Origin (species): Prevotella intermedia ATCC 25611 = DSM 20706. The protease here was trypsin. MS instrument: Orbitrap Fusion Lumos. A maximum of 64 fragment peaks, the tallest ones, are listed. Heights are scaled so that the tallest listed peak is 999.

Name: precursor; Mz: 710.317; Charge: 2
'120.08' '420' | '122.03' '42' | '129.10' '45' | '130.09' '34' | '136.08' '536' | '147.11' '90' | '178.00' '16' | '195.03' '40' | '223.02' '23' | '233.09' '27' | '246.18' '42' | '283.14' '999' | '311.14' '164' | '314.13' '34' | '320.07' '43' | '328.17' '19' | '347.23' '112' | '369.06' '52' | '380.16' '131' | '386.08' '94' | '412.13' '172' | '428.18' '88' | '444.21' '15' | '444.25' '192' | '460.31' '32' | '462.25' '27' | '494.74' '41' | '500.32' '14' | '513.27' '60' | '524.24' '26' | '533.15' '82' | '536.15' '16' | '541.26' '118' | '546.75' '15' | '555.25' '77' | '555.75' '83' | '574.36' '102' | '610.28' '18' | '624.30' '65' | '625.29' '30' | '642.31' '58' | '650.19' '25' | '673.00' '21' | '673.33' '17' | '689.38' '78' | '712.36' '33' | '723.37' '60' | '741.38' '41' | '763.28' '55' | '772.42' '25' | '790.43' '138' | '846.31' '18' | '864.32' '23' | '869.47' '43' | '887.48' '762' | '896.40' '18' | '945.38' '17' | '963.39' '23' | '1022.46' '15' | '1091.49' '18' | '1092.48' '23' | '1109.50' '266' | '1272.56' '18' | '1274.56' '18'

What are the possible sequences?
FYC[Cysteinyl]PTDNITVK, highly likely, 90%

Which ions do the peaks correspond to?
[(147.11, "y1"), (246.18, "y2"), (347.23, "y3"), (460.31, "y4"), (574.36, "y5"), (689.38, "y6"), (790.43, "y7"), (887.48, "y8"), (444.25, "y8(2+)"), (1109.50, "y9"), (555.25, "y9(2+)"), (1272.56, "y10"), (311.14, "b2"), (533.15, "b3"), (129.10, "y1-18"), (130.09, "y1-17"), (772.42, "y7-18"), (869.47, "y8-18"), (1091.49, "y9-18"), (283.14, "a2"), (314.13, "int(PTD)"), (320.07, "int(C[Cysteinyl]P)"), (386.08, "int(YC[Cysteinyl])"), (428.18, "int(PTDN)"), (444.21, "int(TDNI)"), (536.15, "int(C[Cysteinyl]PTD)"), (541.26, "int(PTDNI)"), (642.31, "int(PTDNIT)"), (120.08, "Imm-F"), (136.08, "Imm-Y"), (555.75, "y9(2+) iso1"), (1092.48, "y9-18 iso1")]

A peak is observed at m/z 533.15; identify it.
m/z 533.15 is labelled b3, which refers to the first 3 residues (FYC), charge 1+.

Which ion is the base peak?
At m/z 283.14 the ion is a2, which denotes the first 2 residues (FY), charge 1+, minus CO.

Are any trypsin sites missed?
No site was missed.